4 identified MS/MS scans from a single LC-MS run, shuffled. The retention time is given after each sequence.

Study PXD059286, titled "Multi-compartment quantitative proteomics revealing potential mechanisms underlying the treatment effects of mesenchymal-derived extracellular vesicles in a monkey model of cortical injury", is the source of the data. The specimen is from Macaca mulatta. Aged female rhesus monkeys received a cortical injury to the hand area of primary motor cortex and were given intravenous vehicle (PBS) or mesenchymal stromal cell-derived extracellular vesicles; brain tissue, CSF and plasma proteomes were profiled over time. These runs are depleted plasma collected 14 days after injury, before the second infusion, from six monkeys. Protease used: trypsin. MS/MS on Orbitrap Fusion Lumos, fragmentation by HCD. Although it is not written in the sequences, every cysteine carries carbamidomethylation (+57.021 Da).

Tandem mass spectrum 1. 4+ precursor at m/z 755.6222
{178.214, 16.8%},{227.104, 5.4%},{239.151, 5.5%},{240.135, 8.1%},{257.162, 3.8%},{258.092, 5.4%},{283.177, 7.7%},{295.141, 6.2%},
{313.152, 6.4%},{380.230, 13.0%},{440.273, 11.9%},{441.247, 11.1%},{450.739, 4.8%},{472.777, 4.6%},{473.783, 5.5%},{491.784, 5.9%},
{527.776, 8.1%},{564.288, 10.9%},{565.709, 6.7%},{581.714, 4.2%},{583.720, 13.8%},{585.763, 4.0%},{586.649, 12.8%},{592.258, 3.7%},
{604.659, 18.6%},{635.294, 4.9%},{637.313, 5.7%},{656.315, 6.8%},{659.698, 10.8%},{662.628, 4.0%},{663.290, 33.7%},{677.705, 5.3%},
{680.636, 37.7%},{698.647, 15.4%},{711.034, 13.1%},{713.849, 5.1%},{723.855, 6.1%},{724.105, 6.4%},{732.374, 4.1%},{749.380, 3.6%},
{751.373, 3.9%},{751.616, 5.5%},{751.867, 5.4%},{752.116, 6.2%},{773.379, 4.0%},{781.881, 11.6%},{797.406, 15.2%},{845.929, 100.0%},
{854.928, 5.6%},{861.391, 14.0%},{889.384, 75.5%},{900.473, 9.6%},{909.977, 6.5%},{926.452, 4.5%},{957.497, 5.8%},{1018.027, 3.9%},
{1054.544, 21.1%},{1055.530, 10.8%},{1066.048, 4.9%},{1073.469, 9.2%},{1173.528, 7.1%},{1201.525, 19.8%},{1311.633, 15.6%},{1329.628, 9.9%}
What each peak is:
ion	m/z
y3 +HRK	440.273
y5 +YE	732.374
y7 +PA	900.473
y7++	450.739
y8 +G	957.497
y9 +P	1054.544
y9++	527.776
y11 +PC	1311.633
y11++	656.315
y14++ +PGK	797.406
y15++ +P	845.929
y15+++	564.288
y16++ +K	909.977
y19++ +PSQ	1066.048
y19+++	711.034
b5	592.258
b6 +A	663.290
b8 +PE	889.384
b10 +PS	1073.469
b11 +Q	1201.525
b12 +K	1329.628
b13++ +P	713.849
b16++ +PGK	854.928
b15-H2O++	781.881
a6	635.294
a8	861.391
a11	1173.528
parent-NH3++++	751.373
int. PE	227.104
int. QK	257.162
int. PC	258.092
int. PGK	283.177
int. PSQ-H2O	295.141
int. PSQ	313.152
int. KPPG	380.230
int. PSQK	441.247
int. PPGKPC	637.313
Interpretation: SRTCSAPEPSQKPPGKPCPGPAYEHRK (high)
tR = 23.9 min

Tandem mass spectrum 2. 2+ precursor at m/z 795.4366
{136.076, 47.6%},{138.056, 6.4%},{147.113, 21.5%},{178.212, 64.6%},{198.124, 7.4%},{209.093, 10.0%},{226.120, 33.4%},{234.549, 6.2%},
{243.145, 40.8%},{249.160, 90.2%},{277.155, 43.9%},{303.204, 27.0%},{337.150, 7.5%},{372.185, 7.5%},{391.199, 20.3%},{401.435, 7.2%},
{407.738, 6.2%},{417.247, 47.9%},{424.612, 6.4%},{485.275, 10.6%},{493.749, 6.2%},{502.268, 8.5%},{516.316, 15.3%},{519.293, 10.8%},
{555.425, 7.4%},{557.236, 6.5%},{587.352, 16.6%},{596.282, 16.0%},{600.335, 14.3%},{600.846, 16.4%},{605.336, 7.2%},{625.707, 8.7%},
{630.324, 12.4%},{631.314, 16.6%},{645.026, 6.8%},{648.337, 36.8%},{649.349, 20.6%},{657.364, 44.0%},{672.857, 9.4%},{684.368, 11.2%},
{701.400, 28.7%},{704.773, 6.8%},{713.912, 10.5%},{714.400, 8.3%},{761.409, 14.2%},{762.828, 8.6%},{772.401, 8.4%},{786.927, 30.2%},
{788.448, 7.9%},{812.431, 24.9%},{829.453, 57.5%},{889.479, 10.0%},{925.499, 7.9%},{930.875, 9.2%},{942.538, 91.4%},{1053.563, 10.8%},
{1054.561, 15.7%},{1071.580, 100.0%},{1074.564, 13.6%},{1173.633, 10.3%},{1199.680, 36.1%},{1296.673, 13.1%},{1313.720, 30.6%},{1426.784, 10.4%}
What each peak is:
ion	m/z
y1 +K	147.113
y3 +GV	303.204
y4 +N	417.247
y5 +V	516.316
y6 +A	587.352
y7 +N	701.400
y8 +Q	829.453
y9 +I	942.538
y10 +E	1071.580
y11 +K	1199.680
y12 +N	1313.720
y12++	657.364
y13++ +L	713.912
b2 +YL	277.155
b3 +N	391.199
b4 +K	519.293
b5 +E	648.337
b7 +IQ	889.479
b8++ +N	502.268
b9 +A	1074.564
b10 +V	1173.633
b12++ +NG	672.857
y7-NH3	684.368
y8-NH3	812.431
y10-H2O	1053.563
y10-NH3	1054.561
b5-H2O	630.324
b5-NH3	631.314
b8-NH3++	493.749
a2	249.160
parent-NH3++	786.927
int. NK	243.145
int. NKE	372.185
int. LNKE	485.275
immonium Y	136.076
Interpretation: YLNKEIQNAVNGVK (high)
tR = 57.3 min

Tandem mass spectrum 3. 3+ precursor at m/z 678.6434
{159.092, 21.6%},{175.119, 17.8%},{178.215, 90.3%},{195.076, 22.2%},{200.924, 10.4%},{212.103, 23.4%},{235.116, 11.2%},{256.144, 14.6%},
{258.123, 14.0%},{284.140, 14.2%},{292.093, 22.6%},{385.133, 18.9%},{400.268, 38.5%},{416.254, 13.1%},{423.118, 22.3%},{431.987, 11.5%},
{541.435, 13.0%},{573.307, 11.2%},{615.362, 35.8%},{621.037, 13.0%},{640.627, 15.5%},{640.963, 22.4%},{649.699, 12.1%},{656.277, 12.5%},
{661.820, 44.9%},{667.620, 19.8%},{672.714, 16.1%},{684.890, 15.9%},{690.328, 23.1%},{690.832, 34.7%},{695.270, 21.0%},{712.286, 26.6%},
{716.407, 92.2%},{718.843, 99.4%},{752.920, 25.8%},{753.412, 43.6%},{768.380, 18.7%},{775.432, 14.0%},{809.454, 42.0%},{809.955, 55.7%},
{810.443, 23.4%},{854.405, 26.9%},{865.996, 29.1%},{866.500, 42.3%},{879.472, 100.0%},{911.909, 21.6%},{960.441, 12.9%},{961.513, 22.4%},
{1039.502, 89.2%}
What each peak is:
ion	m/z
y3 +PRK	400.268
y5 +TN	615.362
y6 +T	716.407
y7 +Y	879.472
y8 +C	1039.502
y10++ +PW	661.820
y11++ +G	690.328
y12++ +G	718.843
y13++ +V	768.380
y15++ +GD	854.405
y16++ +D	911.909
y17++ +P	960.441
y17+++	640.627
b2 +NP	212.103
b8	712.286
b2-NH3	195.076
b8-NH3	695.270
int. PW-CO	256.144
int. PW	284.140
int. PDGD	385.133
immonium W	159.092
y17+++ 13C	640.963
y11++ 13C	690.832
Interpretation: NPDGDVGGPWCYTTNPRK (high)
tR = 55.7 min

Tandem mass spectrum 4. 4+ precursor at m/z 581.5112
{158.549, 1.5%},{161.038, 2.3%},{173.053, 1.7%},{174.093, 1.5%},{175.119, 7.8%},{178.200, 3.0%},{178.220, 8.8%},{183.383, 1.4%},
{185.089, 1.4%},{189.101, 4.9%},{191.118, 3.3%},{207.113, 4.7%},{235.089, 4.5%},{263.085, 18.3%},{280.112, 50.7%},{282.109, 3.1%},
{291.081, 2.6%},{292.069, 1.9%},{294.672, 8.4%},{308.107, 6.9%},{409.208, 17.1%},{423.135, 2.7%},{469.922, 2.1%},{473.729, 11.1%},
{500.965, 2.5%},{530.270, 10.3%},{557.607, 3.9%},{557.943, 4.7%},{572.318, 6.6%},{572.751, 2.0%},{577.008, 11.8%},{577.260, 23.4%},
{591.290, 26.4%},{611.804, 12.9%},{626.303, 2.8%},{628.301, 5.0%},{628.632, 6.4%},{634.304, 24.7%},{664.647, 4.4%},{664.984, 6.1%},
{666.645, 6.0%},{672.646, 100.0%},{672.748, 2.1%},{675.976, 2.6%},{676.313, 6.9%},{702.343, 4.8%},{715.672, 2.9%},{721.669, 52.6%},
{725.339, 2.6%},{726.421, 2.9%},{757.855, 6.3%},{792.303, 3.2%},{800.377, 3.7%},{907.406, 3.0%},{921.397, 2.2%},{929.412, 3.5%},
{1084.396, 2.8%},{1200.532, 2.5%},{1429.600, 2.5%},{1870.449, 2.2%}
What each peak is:
ion	m/z
y1 +R	175.119
y4++ +RWA	294.672
y7++ +GGD	409.208
y8++ +E	473.729
y9++ +L	530.270
y10++ +Y	611.804
y12++ +YE	757.855
y13+++ +R	557.607
y14+++ +T	591.290
y15+++ +E	634.304
y16+++ +D	672.646
y17+++ +F	721.669
b2 +CF	308.107
b3 +D	423.135
y7-NH3	800.377
b6-NH3	792.303
b8-NH3	1084.396
a2	280.112
parent-H2O++++	577.008
parent-NH3++++	577.260
y13+++ 13C	557.943
Interpretation: CFDETRYEYLEGGDRWAR (high)
tR = 67.9 min